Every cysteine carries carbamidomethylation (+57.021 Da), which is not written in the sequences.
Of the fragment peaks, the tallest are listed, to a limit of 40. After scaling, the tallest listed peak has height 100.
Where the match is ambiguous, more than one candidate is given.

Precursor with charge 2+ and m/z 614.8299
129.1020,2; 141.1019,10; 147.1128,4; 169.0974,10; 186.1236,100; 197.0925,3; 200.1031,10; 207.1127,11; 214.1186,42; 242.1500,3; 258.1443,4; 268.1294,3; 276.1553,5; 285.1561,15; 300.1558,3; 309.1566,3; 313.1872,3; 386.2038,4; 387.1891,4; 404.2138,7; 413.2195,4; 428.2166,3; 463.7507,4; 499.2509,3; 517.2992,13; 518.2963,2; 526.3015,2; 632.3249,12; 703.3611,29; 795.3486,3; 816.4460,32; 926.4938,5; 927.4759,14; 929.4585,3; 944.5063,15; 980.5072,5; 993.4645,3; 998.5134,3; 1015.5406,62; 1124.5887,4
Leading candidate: NVAQLADLQEK
Certainty: 0.99
Lower-ranked matches: none in contention
Modified residues: none
Chemical formula: C52H89N15O19
Error: -0.5 ppm
Measured neutral mass: 1227.645 Da
Order not fixed by the main ion series: N1-V2
Peak labels: 147.1128 y1 | 276.1553 y2 | 404.2138 y3 | 517.2992 y4 | 632.3249 y5 | 703.3611 y6 | 816.4460 y7 | 944.5063 y8 | 1015.5406 y9 | 214.1186 b2 | 285.1561 b3 | 526.3015 b5 | 129.1020 y1-H2O | 258.1443 y2-H2O | 386.2038 y3-H2O | 387.1891 y3-NH3 | 926.4938 y8-H2O | 927.4759 y8-NH3 | 463.7507 y8-H2O^2 | 998.5134 y9-NH3 | 197.0925 b2-NH3 | 268.1294 b3-NH3 | 186.1236 a2 | 200.1031 int AQ | 242.1500 int QL | 300.1558 int LAD | 313.1872 int AQL | 428.2166 int QLAD

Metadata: Species listed for the study: Ramazzottius varieornatus and Hypsibius exemplaris. The sample was digested using trypsin. Measured on Orbitrap Exploris 480 (HCD).